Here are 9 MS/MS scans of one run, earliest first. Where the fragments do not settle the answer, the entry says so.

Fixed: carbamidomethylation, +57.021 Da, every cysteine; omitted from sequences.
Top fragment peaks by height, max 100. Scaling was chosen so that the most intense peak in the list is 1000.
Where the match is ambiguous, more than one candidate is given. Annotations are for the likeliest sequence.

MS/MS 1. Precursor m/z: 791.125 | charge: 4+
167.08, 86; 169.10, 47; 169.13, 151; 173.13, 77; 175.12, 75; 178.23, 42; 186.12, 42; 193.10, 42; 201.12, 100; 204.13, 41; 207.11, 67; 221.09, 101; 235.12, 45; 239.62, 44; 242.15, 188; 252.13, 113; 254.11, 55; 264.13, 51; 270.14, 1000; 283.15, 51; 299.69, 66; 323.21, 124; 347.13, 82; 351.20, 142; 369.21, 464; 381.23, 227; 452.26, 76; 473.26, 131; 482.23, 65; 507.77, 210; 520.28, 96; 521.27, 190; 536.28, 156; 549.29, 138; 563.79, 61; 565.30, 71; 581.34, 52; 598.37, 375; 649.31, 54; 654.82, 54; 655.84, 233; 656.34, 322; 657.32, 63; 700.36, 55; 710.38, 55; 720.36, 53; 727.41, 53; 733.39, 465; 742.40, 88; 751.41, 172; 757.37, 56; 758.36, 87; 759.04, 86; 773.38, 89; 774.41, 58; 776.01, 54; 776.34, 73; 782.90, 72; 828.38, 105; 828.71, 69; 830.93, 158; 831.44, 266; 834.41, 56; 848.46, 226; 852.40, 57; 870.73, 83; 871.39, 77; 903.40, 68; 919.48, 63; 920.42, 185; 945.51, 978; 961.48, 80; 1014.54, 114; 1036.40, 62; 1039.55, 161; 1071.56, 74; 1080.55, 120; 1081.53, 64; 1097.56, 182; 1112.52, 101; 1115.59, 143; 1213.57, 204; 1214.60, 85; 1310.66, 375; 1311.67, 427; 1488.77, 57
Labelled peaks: 175.12 (y1); 193.10 (a2); 221.09 (b2); 299.69 (y5^2); 347.13 (b4-H2O); 520.28 (y9^2); 563.79 (y10^2); 581.34 (y5-NH3); 598.37 (y5); 655.84 (y12^2); 656.34 (y12^2 isotope); 710.38 (y6-NH3); 727.41 (y6); 830.93 (y16^2); 831.44 (y16^2 isotope); 920.42 (b10-H3PO4); 961.48 (y28^3); 1039.55 (y9); 1071.56 (y21^2); 1310.66 (y12); 1311.67 (y12 isotope); 1488.77 (y14-H2O)
Proposed sequence: YGGSVGSRSS[Phospho]PPATDPGPVPSSPSQEPPTKR at M+2 (0.50); alternatively YGGS[Phospho]VGSRSSPPATDPGPVPSSPSQEPPTKR at M+2 (0.15); alternatively YGGSVGSRS[Phospho]SPPATDPGPVPSSPSQEPPTKR at M+2 (0.10); alternatively YGGSVGS[Phospho]RSSPPATDPGPVPSSPSQEPPTKR at M+2 (0.10); alternatively something else (0.15)
The doubt is over which residue is modified.
Organism: Mus musculus; Precursor neutral mass: 3160.471 Da (M+2 peak)

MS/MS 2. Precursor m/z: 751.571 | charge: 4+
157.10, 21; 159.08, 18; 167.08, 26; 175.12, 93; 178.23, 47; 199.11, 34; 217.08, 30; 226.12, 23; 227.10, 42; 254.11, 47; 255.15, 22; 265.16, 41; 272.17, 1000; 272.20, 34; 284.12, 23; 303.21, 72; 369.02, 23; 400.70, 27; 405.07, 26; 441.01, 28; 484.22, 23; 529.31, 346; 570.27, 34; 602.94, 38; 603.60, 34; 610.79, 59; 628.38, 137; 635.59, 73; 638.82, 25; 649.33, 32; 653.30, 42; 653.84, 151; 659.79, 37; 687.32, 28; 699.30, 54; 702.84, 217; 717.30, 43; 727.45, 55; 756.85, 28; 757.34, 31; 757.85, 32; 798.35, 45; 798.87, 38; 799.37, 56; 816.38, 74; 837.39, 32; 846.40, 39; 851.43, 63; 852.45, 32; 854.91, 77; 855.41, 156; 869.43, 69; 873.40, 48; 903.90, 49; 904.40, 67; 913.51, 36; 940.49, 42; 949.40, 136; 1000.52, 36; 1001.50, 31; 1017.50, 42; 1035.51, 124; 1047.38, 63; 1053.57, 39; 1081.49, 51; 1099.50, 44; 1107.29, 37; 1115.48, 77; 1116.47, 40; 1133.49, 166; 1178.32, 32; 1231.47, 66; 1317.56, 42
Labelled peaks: 175.12 (y1); 217.08 (a2); 265.16 (y4^2); 284.12 (internal GPE); 303.21 (y2); 529.31 (y4); 628.38 (y5); 699.30 (b7-H3PO4); 727.45 (y6); 798.35 (b8-H3PO4); 903.90 (y17-H2O^2); 904.40 (y17-NH3^2); 913.51 (y8); 1081.49 (b11-H3PO4)
Proposed sequence: EN[Deamidated]GKS[Phospho]EAVGPEPGS[Phospho]SGEETSDAVVPEKR (0.85); alternatively something else (0.15)
Formula: C116H189N33O56P2; Precursor neutral mass: 3002.255 Da; Order not fixed by the main ion series: E1-S20, D21-A22, P25-E26

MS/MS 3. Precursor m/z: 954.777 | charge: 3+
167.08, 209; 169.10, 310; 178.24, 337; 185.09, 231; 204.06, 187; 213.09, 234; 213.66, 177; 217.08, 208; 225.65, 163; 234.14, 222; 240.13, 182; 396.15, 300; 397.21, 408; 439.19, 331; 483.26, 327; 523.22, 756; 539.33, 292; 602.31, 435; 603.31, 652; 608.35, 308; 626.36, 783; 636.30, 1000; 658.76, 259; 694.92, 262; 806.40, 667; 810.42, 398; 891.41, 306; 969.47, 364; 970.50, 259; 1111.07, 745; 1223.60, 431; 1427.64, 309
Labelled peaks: 167.08 (internal SP-H2O); 185.09 (internal SP); 217.08 (internal SE); 523.22 (y4); 539.33 (b5); 608.35 (b6-H2O); 626.36 (b6); 636.30 (y5); 806.40 (y7); 969.47 (y8); 1223.60 (b12-H3PO4); 1427.64 (y12)
Proposed sequence: RPVSVSPSSS[Phospho]QEISENQYAVICSEK at M+1 (0.30); alternatively RPVSVSPSS[Phospho]SQEISENQYAVICSEK at M+1 (0.30); alternatively RPVSVSPS[Phospho]SSQEISENQYAVICSEK at M+1 (0.25); alternatively something else (0.15)
The doubt is over which residue is modified.
Organism: Mus musculus; Precursor neutral mass: 2861.309 Da (M+1 peak)

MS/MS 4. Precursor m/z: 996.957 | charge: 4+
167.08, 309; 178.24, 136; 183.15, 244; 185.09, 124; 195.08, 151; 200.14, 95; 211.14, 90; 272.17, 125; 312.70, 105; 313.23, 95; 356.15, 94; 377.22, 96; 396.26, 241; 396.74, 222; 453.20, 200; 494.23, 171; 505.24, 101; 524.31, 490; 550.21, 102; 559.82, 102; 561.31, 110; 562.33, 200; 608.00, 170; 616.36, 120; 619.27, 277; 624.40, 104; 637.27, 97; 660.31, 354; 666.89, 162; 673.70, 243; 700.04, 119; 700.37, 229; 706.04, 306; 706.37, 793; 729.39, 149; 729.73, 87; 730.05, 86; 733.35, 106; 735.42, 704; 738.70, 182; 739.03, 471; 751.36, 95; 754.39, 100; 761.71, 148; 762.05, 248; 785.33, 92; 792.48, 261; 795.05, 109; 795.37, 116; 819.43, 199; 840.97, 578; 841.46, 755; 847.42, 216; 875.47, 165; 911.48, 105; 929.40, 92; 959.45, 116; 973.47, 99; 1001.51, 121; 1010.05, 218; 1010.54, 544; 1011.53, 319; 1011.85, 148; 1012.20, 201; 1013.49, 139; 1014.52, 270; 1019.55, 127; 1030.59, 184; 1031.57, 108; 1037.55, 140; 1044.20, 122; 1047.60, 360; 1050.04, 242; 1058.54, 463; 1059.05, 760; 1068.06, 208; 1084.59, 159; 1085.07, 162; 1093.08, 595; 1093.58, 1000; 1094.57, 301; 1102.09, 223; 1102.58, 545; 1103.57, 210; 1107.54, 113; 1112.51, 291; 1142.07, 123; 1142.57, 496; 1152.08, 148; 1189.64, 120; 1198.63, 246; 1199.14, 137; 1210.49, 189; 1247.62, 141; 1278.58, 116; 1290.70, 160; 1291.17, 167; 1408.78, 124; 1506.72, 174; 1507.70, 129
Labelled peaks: 272.17 (y2); 312.70 (y5^2); 313.23 (b3); 396.26 (b4-H3PO4); 396.74 (y7^2); 453.20 (internal PPEE); 494.23 (b4); 524.31 (y10^2); 559.82 (y11^2); 616.36 (y12^2); 624.40 (y5); 660.31 (b6-H3PO4); 666.89 (y13^2); 706.37 (y20^3); 735.42 (y14^2); 792.48 (y7); 840.97 (y16^2); 841.46 (y16^2 isotope); 875.47 (y17-H3PO4^2); 1001.51 (y19-H2O^2); 1010.05 (y20-H3PO4^2); 1030.59 (y10-NH3); 1047.60 (y10); 1050.04 (y20-H2O^2); 1059.05 (y20^2); 1112.51 (b10-H3PO4); 1142.07 (y22-H3PO4^2); 1198.63 (y23-H3PO4^2); 1210.49 (b10); 1247.62 (y23^2); 1506.72 (b14-H3PO4)
Proposed sequence: IAKT[Phospho]PS[Phospho]PPEEPSPLPS[Phospho]PTAS[Phospho]PNHTLAPASPAPVRPR (0.75); alternatively IAKT[Phospho]PS[Phospho]PPEEPS[Phospho]PLPSPTAS[Phospho]PNHTLAPASPAPVRPR (0.05); alternatively something else (0.20)
The doubt is over which residue is modified.
Precursor neutral mass: 3983.799 Da

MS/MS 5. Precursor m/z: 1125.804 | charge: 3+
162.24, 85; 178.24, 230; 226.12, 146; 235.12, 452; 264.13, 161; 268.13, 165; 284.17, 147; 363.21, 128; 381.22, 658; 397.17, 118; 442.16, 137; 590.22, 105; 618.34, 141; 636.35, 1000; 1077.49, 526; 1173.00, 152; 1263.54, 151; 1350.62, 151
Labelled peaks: -
Proposed sequence: no confident match
Precursor neutral mass: 3374.390 Da

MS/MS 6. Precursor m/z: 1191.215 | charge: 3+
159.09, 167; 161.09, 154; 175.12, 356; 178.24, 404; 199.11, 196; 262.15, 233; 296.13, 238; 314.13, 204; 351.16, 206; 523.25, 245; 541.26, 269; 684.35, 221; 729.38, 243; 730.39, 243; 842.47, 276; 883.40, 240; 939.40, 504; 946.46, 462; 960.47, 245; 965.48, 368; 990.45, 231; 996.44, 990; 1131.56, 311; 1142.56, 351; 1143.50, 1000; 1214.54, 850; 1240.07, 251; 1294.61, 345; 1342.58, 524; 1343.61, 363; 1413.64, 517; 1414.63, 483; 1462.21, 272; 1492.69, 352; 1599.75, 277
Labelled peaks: 159.09 (Imm-W); 175.12 (y1); 262.15 (y2); 296.13 (internal PES-H2O); 314.13 (internal PES); 523.25 (y5); 541.26 (internal PESVQ); 684.35 (b7); 939.40 (y10); 996.44 (y11); 1143.50 (y12); 1214.54 (y13); 1342.58 (y14); 1413.64 (y15)
Proposed sequence: SLAPESVQTT[Phospho]PPAPSAQQTWAQAFGGSQGSSSSSR at M+1 (0.60); alternatively SLAPESVQT[Phospho]TPPAPSAQQTWAQAFGGSQGSSSSSR at M+1 (0.15); alternatively SLAPESVQTTPPAPS[Phospho]AQQTWAQAFGGSQGSSSSSR at M+1 (0.05); alternatively something else (0.20)
The doubt is over which residue is modified.
Organism: Mus musculus; Precursor neutral mass: 3570.623 Da (M+1 peak)

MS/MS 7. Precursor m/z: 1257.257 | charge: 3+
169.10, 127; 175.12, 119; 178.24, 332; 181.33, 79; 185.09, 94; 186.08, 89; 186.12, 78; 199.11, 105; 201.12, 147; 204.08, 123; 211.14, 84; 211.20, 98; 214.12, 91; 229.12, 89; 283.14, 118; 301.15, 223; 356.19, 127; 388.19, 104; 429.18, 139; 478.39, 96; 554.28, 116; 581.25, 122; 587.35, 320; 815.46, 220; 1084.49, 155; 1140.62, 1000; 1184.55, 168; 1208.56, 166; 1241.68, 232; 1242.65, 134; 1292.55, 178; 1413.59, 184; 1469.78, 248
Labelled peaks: 175.12 (y1); 186.12 (a2); 199.11 (internal TP); 201.12 (internal SL); 211.14 (internal PL); 214.12 (b2); 229.12 (internal ID); 283.14 (b3-H2O); 301.15 (b3); 356.19 (y3-NH3); 554.28 (internal PLDID); 587.35 (y5); 815.46 (y7); 1140.62 (y10); 1241.68 (y11); 1469.78 (y13)
Proposed sequence: VNSLCTDDDS[Phospho]PHKQFSTSSIDLTPLDIDTLPTR at M+1 (0.45); alternatively VNSLCTDDDSPHKQFS[Phospho]TSSIDLTPLDIDTLPTR at M+1 (0.10); alternatively VNSLCTDDDSPHKQFSTS[Phospho]SIDLTPLDIDTLPTR at M+1 (0.10); alternatively VNSLCTDDDSPHKQFSTSS[Phospho]IDLTPLDIDTLPTR at M+1 (0.05); alternatively something else (0.30)
The doubt is over which residue is modified.
Precursor neutral mass: 3768.749 Da (M+1 peak)

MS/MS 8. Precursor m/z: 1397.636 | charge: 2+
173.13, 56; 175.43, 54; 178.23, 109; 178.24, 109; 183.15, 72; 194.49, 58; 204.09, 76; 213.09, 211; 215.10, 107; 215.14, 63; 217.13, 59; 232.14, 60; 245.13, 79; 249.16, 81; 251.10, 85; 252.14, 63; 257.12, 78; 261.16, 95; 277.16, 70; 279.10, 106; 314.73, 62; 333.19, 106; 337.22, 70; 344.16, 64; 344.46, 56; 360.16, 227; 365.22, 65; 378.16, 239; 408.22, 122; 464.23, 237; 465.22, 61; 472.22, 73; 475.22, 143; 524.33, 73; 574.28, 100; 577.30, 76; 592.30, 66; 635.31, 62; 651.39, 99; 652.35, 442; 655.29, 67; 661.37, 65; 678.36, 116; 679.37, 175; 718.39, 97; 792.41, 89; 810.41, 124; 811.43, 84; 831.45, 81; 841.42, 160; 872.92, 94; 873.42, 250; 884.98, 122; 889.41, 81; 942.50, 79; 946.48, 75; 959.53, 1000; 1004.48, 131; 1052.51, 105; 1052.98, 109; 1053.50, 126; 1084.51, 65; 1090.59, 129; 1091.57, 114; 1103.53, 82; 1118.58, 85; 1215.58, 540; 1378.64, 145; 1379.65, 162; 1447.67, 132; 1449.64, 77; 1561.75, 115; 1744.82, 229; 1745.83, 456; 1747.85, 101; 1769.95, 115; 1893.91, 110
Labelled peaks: 215.10 (b2); 232.14 (y2); 333.19 (y3); 360.16 (b3-H2O); 378.16 (b3); 464.23 (y4); 574.28 (b5-H2O); 577.30 (y5); 592.30 (b5); 678.36 (y6); 841.42 (y7); 872.92 (y15-H3PO4^2); 873.42 (y15-H3PO4^2 isotope); 1004.48 (y8); 1052.51 (y18-H3PO4^2); 1215.58 (y10); 1378.64 (y11); 1379.65 (y11 isotope); 1447.67 (y12-H3PO4); 1744.82 (y15-H3PO4); 1745.83 (y15-H3PO4 isotope)
Proposed sequence: VDYLTPDFPSLS[Phospho]YPNYYTLMTGR at M+1 (0.90); alternatively VDYLTPDFPS[Phospho]LSYPNYYTLMTGR at M+1 (0.05)
The doubt is over which residue is modified.
Formula: C126H182N27O41PS; Organism: Mus musculus; Precursor neutral mass: 2793.257 Da (M+1 peak); Order not fixed by the main ion series: V1-D2, L4-T5, P6-S12, P14-N15, G22-R23

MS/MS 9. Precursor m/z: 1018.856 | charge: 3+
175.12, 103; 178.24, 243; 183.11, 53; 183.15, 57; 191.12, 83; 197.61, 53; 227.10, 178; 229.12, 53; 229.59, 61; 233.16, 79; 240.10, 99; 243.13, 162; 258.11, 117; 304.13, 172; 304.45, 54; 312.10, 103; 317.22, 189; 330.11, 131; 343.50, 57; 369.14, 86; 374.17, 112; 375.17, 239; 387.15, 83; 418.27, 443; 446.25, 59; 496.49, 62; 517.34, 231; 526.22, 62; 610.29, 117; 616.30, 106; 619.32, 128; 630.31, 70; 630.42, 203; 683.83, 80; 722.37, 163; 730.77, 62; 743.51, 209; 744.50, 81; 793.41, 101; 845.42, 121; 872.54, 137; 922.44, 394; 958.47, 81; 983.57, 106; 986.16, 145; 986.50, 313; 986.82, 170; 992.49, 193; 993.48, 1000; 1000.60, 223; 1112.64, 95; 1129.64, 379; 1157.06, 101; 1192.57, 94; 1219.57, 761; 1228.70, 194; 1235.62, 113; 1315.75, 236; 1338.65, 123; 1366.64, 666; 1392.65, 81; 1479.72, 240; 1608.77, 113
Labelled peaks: 227.10 (internal PE); 240.10 (internal EQ-H2O); 243.13 (internal IE); 258.11 (internal EQ); 304.13 (b2); 317.22 (y3); 369.14 (internal EQE-H2O); 374.17 (internal PEF); 375.17 (b3); 387.15 (internal EQE); 418.27 (y4); 517.34 (y5); 610.29 (b11^2); 616.30 (internal PEFIE); 619.32 (internal PIHAEA); 630.42 (y6); 683.83 (b12^2); 722.37 (b6); 743.51 (y7); 793.41 (b7); 872.54 (y8); 922.44 (b8); 983.57 (y9-NH3); 993.48 (b9); 1000.60 (y9); 1112.64 (y10-NH3); 1129.64 (y10); 1219.57 (b11); 1228.70 (y11); 1235.62 (y22^2); 1315.75 (y12); 1338.65 (a12); 1366.64 (b12); 1479.72 (b13); 1608.77 (b14)
Proposed sequence: [Formyl]-QFAPIHAEAPEFIEMSVEQEILVTGIK (0.90)
Formula: C139H216N32O43S; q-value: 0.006; Organism: Mus musculus; Precursor neutral mass: 3053.546 Da; Order not fixed by the main ion series: Q1-F2, P4-I5, P10-E11, G25-K27

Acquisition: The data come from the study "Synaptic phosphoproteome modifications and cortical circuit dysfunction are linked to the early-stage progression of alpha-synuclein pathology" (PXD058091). The sample analysed here came from Mus musculus. Sample details: strain: C57; material: sensorimotor cortex homogenate; treatment: alpha-synuclein preformed fibrils; time: 3 months post-injection; extract: phosphopeptide enrichment (PolyMAC). The protease used was trypsin. Fragmentation: HCD; instrument: Orbitrap Fusion Lumos.